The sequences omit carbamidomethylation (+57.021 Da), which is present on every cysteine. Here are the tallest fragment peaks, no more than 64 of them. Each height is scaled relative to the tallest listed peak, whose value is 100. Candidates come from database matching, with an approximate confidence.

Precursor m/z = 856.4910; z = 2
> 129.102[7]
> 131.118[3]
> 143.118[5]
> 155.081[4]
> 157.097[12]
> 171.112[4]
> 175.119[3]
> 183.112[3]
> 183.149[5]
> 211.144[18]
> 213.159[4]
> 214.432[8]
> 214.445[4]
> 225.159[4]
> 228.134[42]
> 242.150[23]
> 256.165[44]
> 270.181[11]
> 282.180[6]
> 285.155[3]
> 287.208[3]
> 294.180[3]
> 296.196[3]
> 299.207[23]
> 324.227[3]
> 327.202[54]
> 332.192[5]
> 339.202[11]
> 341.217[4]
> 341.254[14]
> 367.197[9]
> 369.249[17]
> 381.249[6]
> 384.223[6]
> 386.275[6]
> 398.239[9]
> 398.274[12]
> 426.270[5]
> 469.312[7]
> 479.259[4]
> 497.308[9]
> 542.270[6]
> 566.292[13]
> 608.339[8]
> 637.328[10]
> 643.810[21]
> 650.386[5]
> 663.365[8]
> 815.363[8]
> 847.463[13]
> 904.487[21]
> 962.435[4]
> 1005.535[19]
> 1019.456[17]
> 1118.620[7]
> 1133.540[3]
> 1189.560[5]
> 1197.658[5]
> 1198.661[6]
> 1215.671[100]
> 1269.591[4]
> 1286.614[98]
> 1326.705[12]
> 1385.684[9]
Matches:
1. VGVLQPLTGPIASFGQK	0.99
Chemical formula: C79H130N20O22; Precursor mass error: +0.3 ppm; Bond coverage: 12 of 16; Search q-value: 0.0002; Protein match: High affinity branched-chain amino acid ABC transporter, periplasmic amino acid-binding protein (NAMH_0078, B9L7B1); Location: 25-41; Neutral mass: 1710.967 Da; Order taken from the database: V1-G2, P10-I11, G15-K17
Ions assigned: {"129.102": "a2", "157.097": "b2", "256.165": "b3", "270.181": "int(GVL)", "282.180": "int(PIA)", "332.192": "y3", "339.202": "int(LQP)", "341.217": "int(VLQ)", "341.254": "a4", "369.249": "b4", "398.239": "int(GVLQ)", "469.312": "a5", "479.259": "y4", "497.308": "b5", "566.292": "y5", "608.339": "y12^2+", "637.328": "y6", "663.365": "y13-H2O^2+", "847.463": "y8", "904.487": "y9", "1005.535": "y10", "1118.620": "y11", "1197.658": "y12-H2O", "1198.661": "y12-H2O isotope", "1215.671": "y12", "1326.705": "y13-NH3"}
Apparently also in the isolation window: GVAVVPGIGFGSEGYFR, 2+, precursor 856.44. Ions: y1 175.119, b3 228.134, b4 327.202, b5 426.270, y4 542.270, y7 815.363, y8 962.435, y9 1019.456, y11 1189.560, y12 1286.614, y13 1385.684

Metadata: The sample comes from Nautilia sp. PV-1. Digestion protease: trypsin. MS used: Q Exactive HF.